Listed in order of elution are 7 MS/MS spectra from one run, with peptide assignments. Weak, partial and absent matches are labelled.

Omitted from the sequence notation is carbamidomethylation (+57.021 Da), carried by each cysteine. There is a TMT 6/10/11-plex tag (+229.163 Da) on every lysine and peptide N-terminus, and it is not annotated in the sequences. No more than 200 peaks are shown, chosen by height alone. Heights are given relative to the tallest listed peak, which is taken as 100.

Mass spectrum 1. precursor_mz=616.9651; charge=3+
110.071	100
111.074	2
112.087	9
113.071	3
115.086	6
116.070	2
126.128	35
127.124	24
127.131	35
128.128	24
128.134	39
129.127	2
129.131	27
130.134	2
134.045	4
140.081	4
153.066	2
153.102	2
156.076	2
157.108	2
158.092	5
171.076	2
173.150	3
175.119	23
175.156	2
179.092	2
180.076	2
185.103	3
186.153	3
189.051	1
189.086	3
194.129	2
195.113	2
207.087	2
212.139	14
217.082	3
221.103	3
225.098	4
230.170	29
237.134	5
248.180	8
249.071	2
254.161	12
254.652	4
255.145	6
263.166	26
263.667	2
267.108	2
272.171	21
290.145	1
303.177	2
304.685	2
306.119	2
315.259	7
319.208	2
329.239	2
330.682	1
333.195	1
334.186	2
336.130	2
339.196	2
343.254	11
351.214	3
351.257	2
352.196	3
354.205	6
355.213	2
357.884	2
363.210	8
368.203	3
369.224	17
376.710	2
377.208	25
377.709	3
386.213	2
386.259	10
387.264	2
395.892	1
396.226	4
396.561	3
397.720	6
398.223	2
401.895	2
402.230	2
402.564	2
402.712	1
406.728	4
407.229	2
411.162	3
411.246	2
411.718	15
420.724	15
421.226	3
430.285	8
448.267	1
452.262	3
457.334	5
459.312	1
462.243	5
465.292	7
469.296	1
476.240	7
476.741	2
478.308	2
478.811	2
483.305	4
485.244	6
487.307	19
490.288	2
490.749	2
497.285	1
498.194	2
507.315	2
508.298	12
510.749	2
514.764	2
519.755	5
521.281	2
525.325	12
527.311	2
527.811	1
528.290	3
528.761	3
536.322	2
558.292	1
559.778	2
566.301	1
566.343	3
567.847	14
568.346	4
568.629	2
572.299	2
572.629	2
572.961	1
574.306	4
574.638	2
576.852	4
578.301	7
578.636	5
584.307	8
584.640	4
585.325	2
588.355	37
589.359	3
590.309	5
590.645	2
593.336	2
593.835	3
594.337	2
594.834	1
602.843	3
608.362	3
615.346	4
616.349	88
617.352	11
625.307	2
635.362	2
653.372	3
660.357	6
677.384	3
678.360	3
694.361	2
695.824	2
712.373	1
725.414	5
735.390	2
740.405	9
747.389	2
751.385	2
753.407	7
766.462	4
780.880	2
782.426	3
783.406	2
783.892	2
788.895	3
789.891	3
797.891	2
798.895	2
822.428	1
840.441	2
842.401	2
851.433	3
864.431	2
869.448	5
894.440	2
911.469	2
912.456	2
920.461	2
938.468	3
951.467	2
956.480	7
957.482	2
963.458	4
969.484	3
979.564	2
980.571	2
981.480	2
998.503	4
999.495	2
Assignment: LSGEHSESST(ph)PRPR
Est. probability: 0.90
Close rivals: LSGEHSES(ph)STPRPR - 0.05
The peaks do not settle the modification site.
PTMs: phosphorylation on T10 | Organism: Homo sapiens | Neutral mass: 1847.873 Da
Assignments (best match): 110.07 imm H, 128.13 reporter, 127.13 reporter, 126.13 reporter, 230.17 intact tag, 129.13 reporter, 263.17 y4(2+), 377.21 b5(2+), 127.12 reporter, 128.13 reporter, 175.12 y1, 272.17 y2, 487.31 b3, 420.72 b6(2+), 411.72 b6-H2O(2+), 508.30 y4-NH3, 525.33 y4, 254.16 y2-H2O, 343.25 b1, 112.09 imm R-NH3, 430.29 b2, 584.31 p-H3PO4(3+), 476.24 b7-H2O(2+), 753.41 b5, 315.26 a1, 255.15 y2-NH3, 485.24 b7(2+), 519.76 b8-H2O(2+), 158.09 y1-NH3, 725.41 a5, 584.64 p-H3PO4(3+)+i, 225.10 int(HS), 998.50 y9-H3PO4, 254.65 y4-NH3(2+), 421.23 b6(2+)+i, 608.36 y5-H3PO4, 368.20 b5-H2O(2+), 377.71 b5(2+)+i, 969.48 b7, 782.43 y7-H3PO4, 528.76 b8(2+), 217.08 int(SE), 411.16 int(SGEH), 351.21 int(PRP), 788.90 b13-H3PO4(2+), 189.09 int(SE-CO), 951.47 b7-H2O, 840.44 b6, 157.11 y1-H2O, 304.69 y5-H3PO4(2+), 507.32 y4-H2O, 911.47 y8-H3PO4, 111.07 imm H+i, 130.13 reporter, 411.25 y3-NH3, 207.09 int(HS-H2O), 476.74 b7-H2O(2+)+i, 263.67 y4(2+)+i, 267.11 int(EH), 129.13 reporter, 469.30 b3-H2O, 822.43 b6-H2O, 459.31 a3

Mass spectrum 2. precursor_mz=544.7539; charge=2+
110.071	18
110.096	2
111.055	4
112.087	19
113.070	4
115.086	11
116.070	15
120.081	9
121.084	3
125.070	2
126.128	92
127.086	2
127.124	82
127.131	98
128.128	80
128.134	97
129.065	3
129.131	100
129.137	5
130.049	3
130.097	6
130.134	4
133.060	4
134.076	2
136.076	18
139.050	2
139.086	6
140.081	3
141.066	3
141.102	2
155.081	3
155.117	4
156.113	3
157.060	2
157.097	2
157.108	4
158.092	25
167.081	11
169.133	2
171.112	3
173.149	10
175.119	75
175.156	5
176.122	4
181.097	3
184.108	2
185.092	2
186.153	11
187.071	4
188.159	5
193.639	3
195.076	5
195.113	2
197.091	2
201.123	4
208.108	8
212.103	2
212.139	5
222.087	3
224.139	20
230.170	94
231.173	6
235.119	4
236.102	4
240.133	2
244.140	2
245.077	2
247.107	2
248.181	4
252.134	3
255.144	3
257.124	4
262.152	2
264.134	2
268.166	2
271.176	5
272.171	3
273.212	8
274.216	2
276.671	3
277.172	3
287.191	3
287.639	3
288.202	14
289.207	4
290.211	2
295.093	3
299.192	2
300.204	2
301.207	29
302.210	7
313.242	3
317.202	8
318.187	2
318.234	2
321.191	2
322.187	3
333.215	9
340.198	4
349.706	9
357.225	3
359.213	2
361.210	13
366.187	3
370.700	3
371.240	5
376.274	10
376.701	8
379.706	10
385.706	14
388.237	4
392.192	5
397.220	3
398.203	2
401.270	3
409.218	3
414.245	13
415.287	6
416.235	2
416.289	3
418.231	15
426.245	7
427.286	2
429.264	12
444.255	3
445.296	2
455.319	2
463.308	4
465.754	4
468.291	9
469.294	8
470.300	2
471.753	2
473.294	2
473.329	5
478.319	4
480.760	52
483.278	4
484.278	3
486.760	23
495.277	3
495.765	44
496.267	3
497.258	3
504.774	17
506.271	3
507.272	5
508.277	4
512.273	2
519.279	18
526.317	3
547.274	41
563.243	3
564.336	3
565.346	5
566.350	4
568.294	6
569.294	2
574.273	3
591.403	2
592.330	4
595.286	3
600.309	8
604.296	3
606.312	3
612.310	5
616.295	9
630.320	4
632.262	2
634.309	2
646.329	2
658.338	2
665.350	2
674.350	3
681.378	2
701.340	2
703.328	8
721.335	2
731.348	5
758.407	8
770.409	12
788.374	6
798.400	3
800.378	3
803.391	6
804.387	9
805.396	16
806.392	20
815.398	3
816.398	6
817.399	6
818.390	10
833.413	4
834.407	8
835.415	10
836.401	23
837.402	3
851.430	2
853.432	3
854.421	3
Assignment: MGESS(ph)LR
Est. probability: 0.65
Close rivals: MGES(ph)SLR - 0.15
The peaks do not settle the modification site.
Neutral mass: 1087.493 Da
Assignments (best match): 129.13 reporter, 127.13 reporter, 128.13 reporter, 230.17 intact tag, 126.13 reporter, 127.12 reporter, 128.13 reporter, 175.12 y1, 495.77 p-H3PO4(2+), 547.27 b3, 158.09 y1-NH3, 112.09 imm R-NH3, 519.28 a3, 418.23 b2, 288.20 y2, 361.21 b1, 333.22 a1, 616.30 b4-H2O, 703.33 b5-H3PO4, 231.17 intact tag+i, 129.14 reporter, 271.18 y2-NH3, 289.21 y2+i, 630.32 y6-H3PO4, 176.12 y1+i, 157.11 y1-H2O, 130.13 reporter, 444.26 y4-H3PO4, 606.31 a4, 357.23 y3-H3PO4, 496.27 p-H3PO4(2+)+i, 634.31 b4, 290.21 y2+2i

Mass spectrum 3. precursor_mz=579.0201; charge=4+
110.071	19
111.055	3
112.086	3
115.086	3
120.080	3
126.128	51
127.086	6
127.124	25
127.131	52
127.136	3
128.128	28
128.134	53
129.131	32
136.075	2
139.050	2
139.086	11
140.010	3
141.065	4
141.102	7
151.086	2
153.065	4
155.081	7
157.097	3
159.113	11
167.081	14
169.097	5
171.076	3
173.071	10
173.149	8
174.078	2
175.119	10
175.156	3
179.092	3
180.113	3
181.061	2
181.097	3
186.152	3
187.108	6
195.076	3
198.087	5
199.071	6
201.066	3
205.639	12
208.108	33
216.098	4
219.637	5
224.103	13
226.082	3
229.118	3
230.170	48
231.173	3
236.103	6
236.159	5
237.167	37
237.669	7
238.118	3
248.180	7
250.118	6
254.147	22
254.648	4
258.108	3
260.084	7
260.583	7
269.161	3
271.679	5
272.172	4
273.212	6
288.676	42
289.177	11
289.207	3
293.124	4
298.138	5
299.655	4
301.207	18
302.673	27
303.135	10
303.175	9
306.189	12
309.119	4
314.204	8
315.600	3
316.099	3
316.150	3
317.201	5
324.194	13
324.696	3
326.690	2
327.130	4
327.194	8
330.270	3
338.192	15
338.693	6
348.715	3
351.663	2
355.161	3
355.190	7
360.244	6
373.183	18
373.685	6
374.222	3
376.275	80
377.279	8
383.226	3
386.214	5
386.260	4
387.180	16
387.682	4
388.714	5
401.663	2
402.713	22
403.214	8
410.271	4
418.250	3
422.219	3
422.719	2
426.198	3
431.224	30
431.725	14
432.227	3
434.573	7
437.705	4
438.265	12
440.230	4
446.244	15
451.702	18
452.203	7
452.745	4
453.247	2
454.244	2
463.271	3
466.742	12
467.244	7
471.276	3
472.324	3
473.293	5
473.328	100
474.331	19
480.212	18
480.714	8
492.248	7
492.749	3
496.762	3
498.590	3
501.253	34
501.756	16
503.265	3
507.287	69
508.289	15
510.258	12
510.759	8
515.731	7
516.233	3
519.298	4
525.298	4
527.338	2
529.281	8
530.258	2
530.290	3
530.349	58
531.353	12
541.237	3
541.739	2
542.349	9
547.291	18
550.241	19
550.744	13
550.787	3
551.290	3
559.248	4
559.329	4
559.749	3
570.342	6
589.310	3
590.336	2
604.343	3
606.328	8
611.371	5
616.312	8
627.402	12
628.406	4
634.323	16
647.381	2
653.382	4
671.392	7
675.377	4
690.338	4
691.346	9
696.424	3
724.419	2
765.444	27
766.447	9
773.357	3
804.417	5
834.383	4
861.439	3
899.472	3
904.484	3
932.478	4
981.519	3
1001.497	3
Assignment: AHS(ph)PAEGASVES(ph)SSPGPK
Est. probability: 0.35
Close rivals: AHS(ph)PAEGASVESSS(ph)PGPK - 0.35; AHS(ph)PAEGASVESS(ph)SPGPK - 0.15; AHS(ph)PAEGAS(ph)VESSSPGPK - 0.15
The peaks do not settle the modification site.
Organism: Homo sapiens | Neutral mass: 2312.051 Da
Assignments (best match): 473.33 y2, 376.28 y1, 507.29 b3-H3PO4, 530.35 y3, 128.13 reporter, 127.13 reporter, 126.13 reporter, 230.17 intact tag, 237.17 y2(2+), 129.13 reporter, 431.22 b7-H3PO4(2+), 128.13 reporter, 302.67 b4-H3PO4(2+), 127.12 reporter, 402.71 b6-H3PO4(2+), 254.15 b3-H3PO4(2+), 550.24 b9-H2O(2+), 110.07 imm H, 474.33 y2+i, 480.21 b7(2+), 301.21 b1, 451.70 b6(2+), 387.18 b5(2+), 338.19 b5-H3PO4(2+), 508.29 b3-H3PO4+i, 431.73 b7-H3PO4(2+)+i, 550.74 b9-H2O(2+)+i, 438.27 b2, 466.74 b8-H3PO4(2+), 531.35 y3+i, 627.40 y4, 510.26 b9-H3PO4(2+), 159.11 int(SV-CO), 303.14 b3(2+), 303.18 b4-H3PO4(2+)+i, 314.20 y4(2+), 377.28 y1+i, 403.21 b6-H3PO4(2+)+i, 510.76 b9-H3PO4(2+)+i, 480.71 b7(2+)+i, 452.20 b6(2+)+i, 155.08 int(PG), 141.10 int(PA-CO), 515.73 b8(2+), 467.24 b8-H3PO4(2+)+i, 237.67 y2(2+)+i, 338.69 b5-H3PO4(2+)+i, 127.09 int(PG-CO), 273.21 a1, 187.11 int(SV), 298.14 int(PAE), 804.42 b6-H3PO4, 169.10 int(PA), 219.64 b2(2+), 198.09 int(GAS-H2O), 216.10 int(GAS), 932.48 b8-H3PO4, 628.41 y4+i, 387.68 b5(2+)+i, 410.27 a2, 254.65 b3-H3PO4(2+)+i, 559.25 b9(2+), 675.38 b5-H3PO4, 696.42 y5-H2O, 516.23 b8(2+)+i, 355.16 int(PAEG), 231.17 intact tag+i, 861.44 b7-H3PO4, 773.36 b5, 348.72 y5-H2O(2+), 559.75 b9(2+)+i, 604.34 b4-H3PO4, 316.15 int(SVE), 432.23 b7-H3PO4(2+)+2i, 258.11 int(AEG), 127.14 reporter, 426.20 int(PAEGA), 229.12 int(VE), 351.66 b4(2+)

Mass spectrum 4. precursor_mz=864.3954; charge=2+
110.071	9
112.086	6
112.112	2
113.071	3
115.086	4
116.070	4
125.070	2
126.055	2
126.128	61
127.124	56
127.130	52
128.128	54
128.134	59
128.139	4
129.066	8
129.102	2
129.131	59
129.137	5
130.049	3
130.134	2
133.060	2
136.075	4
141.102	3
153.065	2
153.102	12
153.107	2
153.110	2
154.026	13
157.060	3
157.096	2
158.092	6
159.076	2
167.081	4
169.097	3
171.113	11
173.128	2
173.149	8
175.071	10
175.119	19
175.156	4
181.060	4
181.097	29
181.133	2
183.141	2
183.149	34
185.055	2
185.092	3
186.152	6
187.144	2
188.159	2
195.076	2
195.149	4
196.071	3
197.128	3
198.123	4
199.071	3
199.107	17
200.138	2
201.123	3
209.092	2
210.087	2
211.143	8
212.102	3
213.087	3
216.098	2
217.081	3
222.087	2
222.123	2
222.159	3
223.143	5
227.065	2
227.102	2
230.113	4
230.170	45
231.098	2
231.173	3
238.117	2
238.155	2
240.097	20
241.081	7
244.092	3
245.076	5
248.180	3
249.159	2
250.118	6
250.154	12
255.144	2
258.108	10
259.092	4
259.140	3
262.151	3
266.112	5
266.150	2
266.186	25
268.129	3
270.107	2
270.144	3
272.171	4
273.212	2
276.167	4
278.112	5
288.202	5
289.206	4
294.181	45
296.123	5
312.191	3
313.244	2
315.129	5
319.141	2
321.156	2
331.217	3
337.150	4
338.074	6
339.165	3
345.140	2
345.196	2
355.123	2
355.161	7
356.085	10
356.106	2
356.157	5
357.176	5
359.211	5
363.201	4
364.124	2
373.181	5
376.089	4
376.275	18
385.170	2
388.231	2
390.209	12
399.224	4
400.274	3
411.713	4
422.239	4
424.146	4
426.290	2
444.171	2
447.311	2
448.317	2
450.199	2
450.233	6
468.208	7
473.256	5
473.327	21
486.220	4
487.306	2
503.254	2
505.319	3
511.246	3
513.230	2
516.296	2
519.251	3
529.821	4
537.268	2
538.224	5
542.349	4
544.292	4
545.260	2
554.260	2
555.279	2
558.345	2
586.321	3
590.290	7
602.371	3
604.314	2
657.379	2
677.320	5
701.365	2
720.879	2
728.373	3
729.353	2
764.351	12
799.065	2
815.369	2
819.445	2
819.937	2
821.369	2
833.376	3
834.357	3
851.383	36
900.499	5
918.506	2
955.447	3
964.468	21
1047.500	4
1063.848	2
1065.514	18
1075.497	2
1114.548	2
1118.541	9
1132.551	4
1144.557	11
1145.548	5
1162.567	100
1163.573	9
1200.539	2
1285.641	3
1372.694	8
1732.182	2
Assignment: no reliable match
Neutral mass: 1726.776 Da

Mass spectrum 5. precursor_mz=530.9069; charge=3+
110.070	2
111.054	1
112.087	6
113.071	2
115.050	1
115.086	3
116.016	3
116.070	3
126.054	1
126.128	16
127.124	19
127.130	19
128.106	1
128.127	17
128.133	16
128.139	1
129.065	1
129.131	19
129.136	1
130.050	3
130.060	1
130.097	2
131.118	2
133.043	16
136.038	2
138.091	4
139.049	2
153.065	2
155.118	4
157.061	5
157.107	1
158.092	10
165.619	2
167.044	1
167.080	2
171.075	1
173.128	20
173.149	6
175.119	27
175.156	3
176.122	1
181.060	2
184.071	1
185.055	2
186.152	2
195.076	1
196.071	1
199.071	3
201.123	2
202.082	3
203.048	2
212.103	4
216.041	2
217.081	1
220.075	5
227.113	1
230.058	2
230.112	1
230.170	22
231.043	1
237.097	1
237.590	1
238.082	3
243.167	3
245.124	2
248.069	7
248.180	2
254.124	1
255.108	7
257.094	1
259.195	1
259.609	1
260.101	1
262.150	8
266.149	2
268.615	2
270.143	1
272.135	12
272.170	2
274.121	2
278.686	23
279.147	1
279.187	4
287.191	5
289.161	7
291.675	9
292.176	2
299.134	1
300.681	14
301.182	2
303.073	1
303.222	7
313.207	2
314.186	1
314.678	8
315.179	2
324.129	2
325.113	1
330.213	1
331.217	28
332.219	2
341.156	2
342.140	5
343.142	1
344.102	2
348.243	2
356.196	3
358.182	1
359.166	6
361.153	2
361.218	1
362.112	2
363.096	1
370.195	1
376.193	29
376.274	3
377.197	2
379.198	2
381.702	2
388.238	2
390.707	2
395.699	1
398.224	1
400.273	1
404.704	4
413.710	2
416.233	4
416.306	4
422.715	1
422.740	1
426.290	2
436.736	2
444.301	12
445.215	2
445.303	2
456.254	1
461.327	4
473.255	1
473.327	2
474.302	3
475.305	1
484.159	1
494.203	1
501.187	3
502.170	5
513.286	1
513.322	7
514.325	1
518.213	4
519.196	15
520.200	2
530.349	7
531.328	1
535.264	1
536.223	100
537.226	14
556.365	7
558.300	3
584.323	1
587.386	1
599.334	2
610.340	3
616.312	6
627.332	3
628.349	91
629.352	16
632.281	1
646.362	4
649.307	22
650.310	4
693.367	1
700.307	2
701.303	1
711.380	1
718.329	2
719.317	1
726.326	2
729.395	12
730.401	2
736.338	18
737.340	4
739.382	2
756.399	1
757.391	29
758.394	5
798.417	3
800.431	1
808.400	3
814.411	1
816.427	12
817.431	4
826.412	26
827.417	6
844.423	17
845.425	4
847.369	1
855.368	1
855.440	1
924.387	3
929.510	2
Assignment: TLS(ph)DESICSNR
Est. probability: 0.99
Close rivals: none found
PTMs: phosphorylation on S3 | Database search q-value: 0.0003 | Organism: Homo sapiens | Neutral mass: 1589.699 Da
Assignments: 536.22 y4, 628.35 b4-H3PO4, 376.19 y3, 757.39 b5-H3PO4, 331.22 b1, 175.12 y1, 230.17 intact tag, 649.31 y5, 173.13 int(SI-CO), 127.12 reporter, 129.13 reporter, 127.13 reporter, 736.34 y6, 128.13 reporter, 844.42 b6-H3PO4, 133.04 imm C(cam), 128.13 reporter, 126.13 reporter, 629.35 b4-H3PO4+i, 519.20 y4-NH3, 537.23 y4+i, 272.14 y2-NH3, 444.30 b2, 158.09 y1-NH3, 303.22 a1, 513.32 b3-H3PO4, 289.16 y2, 248.07 int(CS), 359.17 y3-NH3, 112.09 imm R-NH3, 758.39 b5-H3PO4+i, 220.08 int(CS-CO), 416.31 a2, 518.21 y4-H2O, 737.34 y6+i, 845.43 b6-H3PO4+i, 650.31 y5+i, 924.39 b6-H2O, 202.08 int(SN), 199.07 int(ES-H2O), 344.10 int(CSN-H2O), 201.12 int(SI), 362.11 int(CSN), 520.20 y4-NH3+i, 377.20 y3+i, 268.62 y4(2+), 274.12 int(IC), 230.06 int(CS-H2O), 332.22 b1+i, 445.30 b2+i, 426.29 b2-H2O, 726.33 b4, 718.33 y6-H2O, 361.15 int(SIC), 217.08 int(ES), 855.37 b5, 129.14 reporter, 358.18 y3-H2O, 632.28 y5-NH3, 157.11 y1-H2O, 719.32 y6-NH3, 847.37 y7-H2O, 184.07 int(SN-H2O), 176.12 y1+i, 514.33 b3-H3PO4+i, 128.14 reporter, 259.61 y4-H2O(2+), 260.10 y4-NH3(2+), 343.14 int(SIC-H2O)

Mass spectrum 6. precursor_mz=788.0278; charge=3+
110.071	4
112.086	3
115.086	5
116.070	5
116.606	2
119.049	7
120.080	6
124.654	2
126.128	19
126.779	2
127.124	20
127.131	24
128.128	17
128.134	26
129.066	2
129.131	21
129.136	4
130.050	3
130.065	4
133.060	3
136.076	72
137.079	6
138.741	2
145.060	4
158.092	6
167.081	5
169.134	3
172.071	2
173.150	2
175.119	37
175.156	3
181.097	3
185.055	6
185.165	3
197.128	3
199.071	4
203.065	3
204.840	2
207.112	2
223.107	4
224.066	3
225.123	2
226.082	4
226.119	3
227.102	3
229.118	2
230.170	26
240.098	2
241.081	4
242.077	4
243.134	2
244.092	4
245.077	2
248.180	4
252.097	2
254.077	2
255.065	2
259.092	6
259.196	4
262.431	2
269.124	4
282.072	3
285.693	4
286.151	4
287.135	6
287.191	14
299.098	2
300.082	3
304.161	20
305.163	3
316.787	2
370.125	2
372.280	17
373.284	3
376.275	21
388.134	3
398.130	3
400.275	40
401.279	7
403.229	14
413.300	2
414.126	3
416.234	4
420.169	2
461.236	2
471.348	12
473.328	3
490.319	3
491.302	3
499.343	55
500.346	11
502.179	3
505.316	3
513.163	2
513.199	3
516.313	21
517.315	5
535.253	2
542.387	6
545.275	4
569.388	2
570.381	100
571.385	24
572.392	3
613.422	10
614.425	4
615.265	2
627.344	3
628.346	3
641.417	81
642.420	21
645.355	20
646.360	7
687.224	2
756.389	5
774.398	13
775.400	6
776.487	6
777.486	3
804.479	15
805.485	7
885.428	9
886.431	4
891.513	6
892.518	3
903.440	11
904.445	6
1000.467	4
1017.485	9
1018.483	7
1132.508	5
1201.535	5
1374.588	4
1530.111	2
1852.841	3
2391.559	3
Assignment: GLVAAYSGDS(ph)DNEEELVER
Est. probability: 0.99
Close rivals: none found
PTMs: phosphorylation on S10 | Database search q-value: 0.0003 | Organism: Homo sapiens | Neutral mass: 2361.062 Da
Assignments: 570.38 b4, 641.42 b5, 136.08 imm Y, 499.34 b3, 400.28 b2, 175.12 y1, 128.13 reporter, 230.17 intact tag, 127.13 reporter, 571.39 b4+i, 642.42 b5+i, 129.13 reporter, 516.31 y4, 127.12 reporter, 645.36 y5, 304.16 y2, 126.13 reporter, 128.13 reporter, 372.28 a2, 804.48 b6, 403.23 y3, 287.19 b1, 774.40 y6, 471.35 a3, 500.35 b3+i, 903.44 y7, 613.42 a5, 885.43 y7-H2O, 1017.49 y8, 805.49 b6+i, 1018.48 y8+i, 401.28 b2+i, 646.36 y5+i, 137.08 imm Y+i, 776.49 a6, 891.51 b7, 542.39 a4, 904.45 y7+i, 158.09 y1-NH3, 259.09 int(EE), 287.14 y2-NH3, 775.40 y6+i, 517.32 y4+i, 1201.54 y10-H3PO4, 1132.51 y9, 756.39 y6-H2O, 286.15 y2-H2O, 614.43 a5+i, 244.09 int(NE), 241.08 int(EE-H2O), 129.14 reporter, 226.08 int(NE-H2O), 145.06 int(SG), 259.20 a1, 886.43 y7-H2O+i, 627.34 y5-H2O, 373.28 a2+i, 388.13 int(EEE), 112.09 imm R-NH3, 305.16 y2+i, 892.52 b7+i, 502.18 int(NEEE), 572.39 b4+2i, 777.49 a6+i, 370.13 int(EEE-H2O), 243.13 int(EL), 229.12 int(VE), 225.12 int(EL-H2O)

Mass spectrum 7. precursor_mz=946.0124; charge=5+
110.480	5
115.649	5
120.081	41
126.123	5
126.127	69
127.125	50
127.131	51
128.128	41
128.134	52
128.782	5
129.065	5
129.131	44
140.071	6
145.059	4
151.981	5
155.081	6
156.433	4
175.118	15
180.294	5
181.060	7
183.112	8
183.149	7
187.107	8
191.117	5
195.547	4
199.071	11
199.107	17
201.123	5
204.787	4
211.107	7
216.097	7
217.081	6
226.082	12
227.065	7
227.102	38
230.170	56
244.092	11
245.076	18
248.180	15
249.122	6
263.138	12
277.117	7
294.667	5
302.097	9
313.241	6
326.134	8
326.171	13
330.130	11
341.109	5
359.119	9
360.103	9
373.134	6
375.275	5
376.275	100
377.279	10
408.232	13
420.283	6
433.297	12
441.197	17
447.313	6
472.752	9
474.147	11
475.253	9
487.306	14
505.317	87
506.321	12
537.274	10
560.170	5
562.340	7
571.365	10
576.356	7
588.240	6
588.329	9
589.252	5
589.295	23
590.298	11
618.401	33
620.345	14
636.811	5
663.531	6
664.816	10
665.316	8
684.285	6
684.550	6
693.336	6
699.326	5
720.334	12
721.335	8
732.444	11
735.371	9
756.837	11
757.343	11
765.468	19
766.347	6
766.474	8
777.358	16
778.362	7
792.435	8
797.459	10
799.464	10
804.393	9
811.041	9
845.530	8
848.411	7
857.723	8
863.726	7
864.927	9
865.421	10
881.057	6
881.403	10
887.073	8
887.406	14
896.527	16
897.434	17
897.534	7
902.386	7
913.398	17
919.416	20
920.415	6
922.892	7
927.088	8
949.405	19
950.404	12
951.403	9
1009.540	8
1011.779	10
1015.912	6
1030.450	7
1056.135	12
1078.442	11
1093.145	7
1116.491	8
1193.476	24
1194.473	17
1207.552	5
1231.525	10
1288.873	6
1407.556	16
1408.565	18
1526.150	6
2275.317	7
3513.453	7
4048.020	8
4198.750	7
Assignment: unidentified
Neutral mass: 4725.026 Da

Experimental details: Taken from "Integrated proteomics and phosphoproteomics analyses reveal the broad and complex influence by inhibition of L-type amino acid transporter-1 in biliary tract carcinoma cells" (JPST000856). The sample comes from Homo sapiens. Sample conditions: strain: KKU-055; material: biliary tract cancer cells; extract: IMAC phosphopeptide enrichment. Proteins were digested with trypsin. Measurements were performed with Q Exactive as the instrument.